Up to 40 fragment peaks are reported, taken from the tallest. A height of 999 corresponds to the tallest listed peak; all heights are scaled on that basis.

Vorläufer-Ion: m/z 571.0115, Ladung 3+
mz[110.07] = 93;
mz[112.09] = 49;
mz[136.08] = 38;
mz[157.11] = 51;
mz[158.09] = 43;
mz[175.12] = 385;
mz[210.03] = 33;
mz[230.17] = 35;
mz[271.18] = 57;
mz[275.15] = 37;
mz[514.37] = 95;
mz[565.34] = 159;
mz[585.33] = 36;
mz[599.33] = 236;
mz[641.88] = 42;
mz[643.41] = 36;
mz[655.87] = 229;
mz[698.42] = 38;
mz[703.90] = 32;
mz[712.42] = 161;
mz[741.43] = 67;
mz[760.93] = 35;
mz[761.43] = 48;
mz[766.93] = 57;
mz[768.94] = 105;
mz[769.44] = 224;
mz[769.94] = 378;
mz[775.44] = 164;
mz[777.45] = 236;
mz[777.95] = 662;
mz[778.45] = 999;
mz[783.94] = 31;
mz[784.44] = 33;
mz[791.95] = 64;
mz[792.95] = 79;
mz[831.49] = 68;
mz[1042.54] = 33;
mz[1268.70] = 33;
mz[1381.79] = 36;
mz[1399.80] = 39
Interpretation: RYQK[TMTpro]STELLIR (prob. 0.99)
Molecular formula: C70[13C]7H132N20[15N]2O21
Cleavages seen: 6 of 10
Observed mass: 1710.013 Da
Order taken from the database: R1-K4, S5-T6
Peaks accounted for:
mz[110.07] = 93 (?);
mz[112.09] = 49 (Imm-R-NH3);
mz[136.08] = 38 (Imm-Y);
mz[157.11] = 51 (y1-H2O);
mz[158.09] = 43 (y1-NH3);
mz[175.12] = 385 (y1);
mz[210.03] = 33 (?);
mz[230.17] = 35 (?);
mz[271.18] = 57 (y2-NH3);
mz[275.15] = 37 (?);
mz[514.37] = 95 (y4);
mz[565.34] = 159 (prec-NH3+++);
mz[585.33] = 36 (?);
mz[599.33] = 236 (b7++);
mz[641.88] = 42 (?);
mz[643.41] = 36 (y5);
mz[655.87] = 229 (b8++);
mz[698.42] = 38 (?);
mz[703.90] = 32 (b9-NH3++);
mz[712.42] = 161 (b9++);
mz[741.43] = 67 (?);
mz[760.93] = 35 (?);
mz[761.43] = 48 (?);
mz[766.93] = 57 (?);
mz[768.94] = 105 (?);
mz[769.44] = 224 (?);
mz[769.94] = 378 (?);
mz[775.44] = 164 (?);
mz[777.45] = 236 (?);
mz[777.95] = 662 (?);
mz[778.45] = 999 (?);
mz[783.94] = 31 (?);
mz[784.44] = 33 (?);
mz[791.95] = 64 (?);
mz[792.95] = 79 (?);
mz[831.49] = 68 (y7);
mz[1042.54] = 33 (?);
mz[1268.70] = 33 (?);
mz[1381.79] = 36 (?);
mz[1399.80] = 39 (?)

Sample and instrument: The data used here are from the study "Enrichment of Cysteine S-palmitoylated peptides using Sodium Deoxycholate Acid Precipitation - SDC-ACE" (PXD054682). The study's record names Acyrthosiphon pisum and Mus musculus. Digestion of the proteins employed trypsin. The fragmentation method was HCD.